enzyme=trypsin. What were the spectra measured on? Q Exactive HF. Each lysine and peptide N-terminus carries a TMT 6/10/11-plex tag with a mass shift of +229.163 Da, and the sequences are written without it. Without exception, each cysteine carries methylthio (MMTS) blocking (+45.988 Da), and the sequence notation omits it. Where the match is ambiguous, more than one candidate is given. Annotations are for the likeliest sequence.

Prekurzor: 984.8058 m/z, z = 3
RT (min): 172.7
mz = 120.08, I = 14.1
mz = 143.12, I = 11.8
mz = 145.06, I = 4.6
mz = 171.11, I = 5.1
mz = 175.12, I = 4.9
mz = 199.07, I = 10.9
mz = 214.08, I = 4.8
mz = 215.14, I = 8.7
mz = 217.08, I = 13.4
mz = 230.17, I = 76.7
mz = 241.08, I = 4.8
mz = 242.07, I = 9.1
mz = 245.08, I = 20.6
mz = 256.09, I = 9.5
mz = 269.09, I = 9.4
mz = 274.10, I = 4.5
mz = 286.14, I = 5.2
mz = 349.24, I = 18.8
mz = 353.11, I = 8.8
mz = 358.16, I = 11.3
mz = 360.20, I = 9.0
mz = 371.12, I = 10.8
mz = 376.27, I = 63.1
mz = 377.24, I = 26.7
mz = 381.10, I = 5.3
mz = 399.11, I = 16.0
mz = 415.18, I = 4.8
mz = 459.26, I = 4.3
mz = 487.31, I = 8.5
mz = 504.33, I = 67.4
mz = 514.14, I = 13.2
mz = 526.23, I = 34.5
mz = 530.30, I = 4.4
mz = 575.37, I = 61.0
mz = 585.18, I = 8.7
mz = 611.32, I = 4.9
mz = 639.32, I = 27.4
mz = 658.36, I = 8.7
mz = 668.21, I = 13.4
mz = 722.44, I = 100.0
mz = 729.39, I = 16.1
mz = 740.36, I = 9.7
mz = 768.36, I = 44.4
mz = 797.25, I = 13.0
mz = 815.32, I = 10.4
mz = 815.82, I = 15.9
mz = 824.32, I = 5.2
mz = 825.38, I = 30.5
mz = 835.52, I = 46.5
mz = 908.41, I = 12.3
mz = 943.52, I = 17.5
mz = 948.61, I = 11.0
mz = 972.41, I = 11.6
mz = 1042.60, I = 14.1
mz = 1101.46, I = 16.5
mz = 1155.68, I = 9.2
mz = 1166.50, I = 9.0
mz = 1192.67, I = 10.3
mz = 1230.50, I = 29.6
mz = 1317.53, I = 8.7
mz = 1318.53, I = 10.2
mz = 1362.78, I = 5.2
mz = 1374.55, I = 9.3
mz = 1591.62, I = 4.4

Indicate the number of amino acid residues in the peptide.
Its length is 22 residues.

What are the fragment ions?
376.27 = y1 +K; 504.33 = y2 +Q; 575.37 = y3 +A; 722.44 = y4 +F; 835.52 = y5 +I; 948.61 = y6 +L; 1192.67 = y8 +DE; 1362.78 = y10 +GL; 377.24 = b1 +F; 526.23 = b2 +C; 639.32 = b3 +L; 768.36 = b4 +E; 825.38 = b5 +G; 972.41 = b6 +M(ox); 1101.46 = b7 +E; 1230.50 = b8 +E; 1317.53 = b9 +S; 1374.55 = b10 +G; 487.31 = y2-NH3; 908.41 = b6-CH4SO; 1166.50 = b8-CH4SO; 349.24 = a1; 611.32 = a3; 740.36 = a4; 143.12 = int GL-CO; 145.06 = int SG; 171.11 = int GL; 199.07 = int ES-H2O; 217.08 = int ES; 245.08 = int DE; 256.09 = int ESG-H2O; 274.10 = int ESG; 286.14 = int GLD; 358.16 = int LDE; 415.18 = int EGLD; 120.08 = imm(F); 230.17 = whole tag; 1318.53 = b9 iso1

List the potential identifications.
FCLEGM(ox)EESGSEGLDELIFAQK (very strong)

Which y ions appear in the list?
y1, y2, y3, y4, y5, y6, y8 and y10.